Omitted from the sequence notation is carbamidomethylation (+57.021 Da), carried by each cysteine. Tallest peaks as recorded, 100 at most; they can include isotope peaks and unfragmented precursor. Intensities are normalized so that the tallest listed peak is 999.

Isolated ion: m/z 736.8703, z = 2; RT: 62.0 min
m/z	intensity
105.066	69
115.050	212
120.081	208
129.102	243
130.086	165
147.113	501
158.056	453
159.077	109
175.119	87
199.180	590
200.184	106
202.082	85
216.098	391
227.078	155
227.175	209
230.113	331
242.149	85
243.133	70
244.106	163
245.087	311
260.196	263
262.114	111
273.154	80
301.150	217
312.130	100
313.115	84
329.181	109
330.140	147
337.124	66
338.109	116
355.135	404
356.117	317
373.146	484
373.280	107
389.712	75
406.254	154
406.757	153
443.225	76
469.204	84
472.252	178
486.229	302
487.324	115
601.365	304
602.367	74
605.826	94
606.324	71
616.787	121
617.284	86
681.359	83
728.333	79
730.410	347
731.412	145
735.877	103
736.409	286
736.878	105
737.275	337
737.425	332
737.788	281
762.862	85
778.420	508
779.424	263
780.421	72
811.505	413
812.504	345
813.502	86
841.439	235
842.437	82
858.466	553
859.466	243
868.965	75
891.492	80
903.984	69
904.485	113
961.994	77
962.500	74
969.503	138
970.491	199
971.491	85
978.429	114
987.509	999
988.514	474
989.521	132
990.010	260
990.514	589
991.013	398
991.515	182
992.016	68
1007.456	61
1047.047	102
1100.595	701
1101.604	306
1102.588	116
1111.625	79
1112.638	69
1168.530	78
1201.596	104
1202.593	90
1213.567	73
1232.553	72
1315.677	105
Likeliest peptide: (+43.01)-NSQLEQENNLLK
Confidence: firm
PTMs: carbamylation on the N-terminus; Molecular formula: C60H101N19O24; Calculated mass: 1471.7267 Da; Matched intensity: 53%; Cleavages seen: 11 of 11; Residues whose order the peaks leave open: none
Interpreted peaks: 147.113 y1, 260.196 y2, 373.280 y3, 487.324 y4, 601.365 y5, 730.410 y6, 858.466 y7, 987.509 y8, 1100.595 y9, 1315.677 y11, 158.056 b1, 245.087 b2, 373.146 b3, 486.229 b4, 129.102 y1-H2O, 130.086 y1-NH3, 841.439 y7-NH3, 969.503 y8-H2O, 970.491 y8-NH3, 605.826 y10-H2O²⁺, 227.078 b2-H2O, 355.135 b3-H2O, 356.117 b3-NH3, 469.204 b4-NH3, 199.180 int(LL-CO), 216.098 int(SQ), 227.175 int(LL), 242.149 int(QL), 243.133 int(LE), 329.181 int(SQL), 200.184 int(LL-CO) isotope, 602.367 y5 isotope, 606.324 y10-H2O²⁺ isotope, 731.412 y6 isotope, 842.437 y7-NH3 isotope, 859.466 y7 isotope, 971.491 y8-NH3 isotope, 988.514 y8 isotope, 989.521 y8 2nd isotope, 1101.604 y9 isotope

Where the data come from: The sample was prepared from Homo sapiens. Recorded for this sample: strain: U2OS; treatment: untreated; time: 0 h; extract: His10-SUMO-2 conjugate purification (denaturing). The proteins had been digested by trypsin. Tandem mass spectra were obtained by HCD.